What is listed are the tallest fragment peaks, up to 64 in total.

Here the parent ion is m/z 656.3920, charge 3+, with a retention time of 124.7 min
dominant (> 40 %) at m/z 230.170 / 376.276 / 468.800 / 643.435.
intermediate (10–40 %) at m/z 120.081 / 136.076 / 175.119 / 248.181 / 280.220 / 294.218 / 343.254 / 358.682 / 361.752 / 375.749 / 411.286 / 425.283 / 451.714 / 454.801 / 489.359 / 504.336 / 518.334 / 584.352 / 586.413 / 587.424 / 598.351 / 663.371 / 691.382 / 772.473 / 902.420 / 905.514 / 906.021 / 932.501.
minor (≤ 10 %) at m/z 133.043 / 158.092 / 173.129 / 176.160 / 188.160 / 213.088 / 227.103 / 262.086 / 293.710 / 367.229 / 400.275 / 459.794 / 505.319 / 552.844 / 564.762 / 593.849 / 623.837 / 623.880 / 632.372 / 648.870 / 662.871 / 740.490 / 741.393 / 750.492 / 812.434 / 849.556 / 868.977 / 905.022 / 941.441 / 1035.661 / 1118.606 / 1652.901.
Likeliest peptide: (tmt)-K(tmt)YVSVC(cam)EGPLK(tmt), 99%
Modified residues: a TMT 6/10/11-plex tag on the N-terminus, a TMT 6/10/11-plex tag on K1, carbamidomethylation on C6 and a TMT 6/10/11-plex tag on K11
Elemental formula: C81[13C]12H154N17[15N]3O23S
Calculated mass: 1966.1530 Da
Error: +0.6 ppm
Share of listed intensity explained: 59%
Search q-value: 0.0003
Protein match: RAB7A-interacting MON1-CCZ1 complex subunit 1 (RIMOC1, A6NDU8)
Protein positions: 263-273
Observed mass: 1966.154 Da
Order taken from the database: none
Fragment assignments: y1 376.276, y2 489.359, y3 586.413, y3^2 293.710, y4 643.435, y5 772.473, y6 932.501, y8 1118.606, b1 587.424, b1^2 294.218, b2 750.492, b2^2 375.749, b3 849.556, b3^2 425.283, b4^2 468.800, b5 1035.661, b5^2 518.334, b6^2 598.351, b7^2 662.871, b8^2 691.382, b4-H2O^2 459.794, imm C(cam) 133.043, imm Y 136.076, whole tag 230.170, b7^2 isotope 663.371

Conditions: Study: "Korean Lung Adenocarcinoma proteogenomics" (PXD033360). The analysed material came from Homo sapiens. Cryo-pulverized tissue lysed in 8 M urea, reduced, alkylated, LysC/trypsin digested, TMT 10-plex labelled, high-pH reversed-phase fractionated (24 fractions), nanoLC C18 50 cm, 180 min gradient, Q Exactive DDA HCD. Experimental condition: material: lung tissue; clinical group: never-smoker lung adenocarcinoma without EGFR or ALK alteration; extract: tryptic peptides, high-pH reversed-phase fraction, global proteome; fraction: 20. enzyme=trypsin. Instrument: Q Exactive; fragmentation: HCD.